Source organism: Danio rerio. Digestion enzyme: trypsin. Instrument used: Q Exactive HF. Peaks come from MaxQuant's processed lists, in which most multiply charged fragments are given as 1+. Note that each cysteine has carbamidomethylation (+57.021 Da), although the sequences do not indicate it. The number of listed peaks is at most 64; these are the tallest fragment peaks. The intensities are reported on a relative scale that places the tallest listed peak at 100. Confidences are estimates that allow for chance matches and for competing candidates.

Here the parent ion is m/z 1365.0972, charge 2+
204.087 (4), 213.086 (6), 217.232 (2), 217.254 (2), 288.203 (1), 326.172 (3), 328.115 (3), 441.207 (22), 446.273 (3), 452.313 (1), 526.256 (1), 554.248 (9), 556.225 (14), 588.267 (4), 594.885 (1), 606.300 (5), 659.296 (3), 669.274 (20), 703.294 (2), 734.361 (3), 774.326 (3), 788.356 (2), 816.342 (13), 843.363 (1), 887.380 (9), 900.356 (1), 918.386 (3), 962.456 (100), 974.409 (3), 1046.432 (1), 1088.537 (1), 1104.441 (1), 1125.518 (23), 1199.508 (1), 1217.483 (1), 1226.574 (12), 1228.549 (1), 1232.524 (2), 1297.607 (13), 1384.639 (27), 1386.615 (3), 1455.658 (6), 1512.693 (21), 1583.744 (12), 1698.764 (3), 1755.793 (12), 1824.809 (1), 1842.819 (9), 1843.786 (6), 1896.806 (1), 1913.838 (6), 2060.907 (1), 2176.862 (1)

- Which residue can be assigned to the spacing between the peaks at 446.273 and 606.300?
  Gap of 160.027 observed, consistent with residue mass 160.031 for cysteine (C) with carbamidomethylation.

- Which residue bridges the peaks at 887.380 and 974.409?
  The spacing comes out at 87.029. That corresponds to serine (S), residue mass 87.032.

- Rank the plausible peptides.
  (ac)-ADPDLDFASGDAGASATYPMQCSALR 99%

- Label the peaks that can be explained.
  213.086 internal-DP, 288.203 y2, 326.172 internal-PDL, 328.115 internal-DPD, 446.273 y4, 554.248 b5, 588.267 internal-PDLDF, 606.300 y5, 669.274 b6, 734.361 y6, 816.342 b7, 887.380 b8, 962.456 y8, 974.409 b9, 1125.518 y9, 1217.483 b12, 1226.574 y10, 1297.607 y11, 1384.639 y12, 1455.658 y13, 1512.693 y14, 1583.744 y15, 1698.764 y16, 1755.793 y17, 1824.809 y18-H2O, 1842.819 y18, 1896.806 y19-NH3, 1913.838 y19, 2060.907 y20

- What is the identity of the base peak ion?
  The peak at m/z 962.456 is y8: the last 8 residues (PMQCSALR), charge 1+.

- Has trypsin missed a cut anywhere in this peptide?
  It has none.

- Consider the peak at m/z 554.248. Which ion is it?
  You are looking at b5 at m/z 554.248, which corresponds to the first 5 residues (ADPDL), charge 1+.